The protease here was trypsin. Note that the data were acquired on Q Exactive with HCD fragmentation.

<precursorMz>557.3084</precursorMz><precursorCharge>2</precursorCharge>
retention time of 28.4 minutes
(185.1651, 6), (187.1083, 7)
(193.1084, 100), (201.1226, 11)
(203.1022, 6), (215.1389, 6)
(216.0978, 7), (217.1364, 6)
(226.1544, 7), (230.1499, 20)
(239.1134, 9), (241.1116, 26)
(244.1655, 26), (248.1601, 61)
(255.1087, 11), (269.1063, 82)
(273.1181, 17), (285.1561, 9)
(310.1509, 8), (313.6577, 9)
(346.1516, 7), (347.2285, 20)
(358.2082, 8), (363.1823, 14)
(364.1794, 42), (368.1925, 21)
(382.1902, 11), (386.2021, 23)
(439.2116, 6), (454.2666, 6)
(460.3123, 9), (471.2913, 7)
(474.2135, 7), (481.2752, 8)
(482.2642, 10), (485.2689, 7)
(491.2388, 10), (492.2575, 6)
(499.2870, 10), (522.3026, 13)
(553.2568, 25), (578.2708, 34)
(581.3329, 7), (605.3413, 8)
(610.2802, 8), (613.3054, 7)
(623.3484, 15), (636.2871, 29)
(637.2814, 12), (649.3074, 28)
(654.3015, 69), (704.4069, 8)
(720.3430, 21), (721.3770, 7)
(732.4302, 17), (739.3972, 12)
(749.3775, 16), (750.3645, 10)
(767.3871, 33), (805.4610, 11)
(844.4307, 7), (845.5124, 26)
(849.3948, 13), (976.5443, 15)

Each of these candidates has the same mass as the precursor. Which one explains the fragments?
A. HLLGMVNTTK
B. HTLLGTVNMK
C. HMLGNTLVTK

C, sequence HMLGNTLVTK. b and y ions with a match: 2 for A, 4 for B and 12 for C.

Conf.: 0.99
Fragment assignments:
mz,ion
201.1226,int VT
215.1389,int TL
216.0978,int NT
230.1499,y2-18
241.1116,a2
248.1601,y2
255.1087,int GNT-18
269.1063,b2
273.1181,int GNT
285.1561,int LGN
347.2285,y3
364.1794,b3-18
382.1902,b3
386.2021,int LGNT
439.2116,b4
460.3123,y4
553.2568,b5
636.2871,b6-18
637.2814,b6-17
654.3015,b6
732.4302,y7
749.3775,b7-18
750.3645,b7-17
767.3871,b7
845.5124,y8
976.5443,y9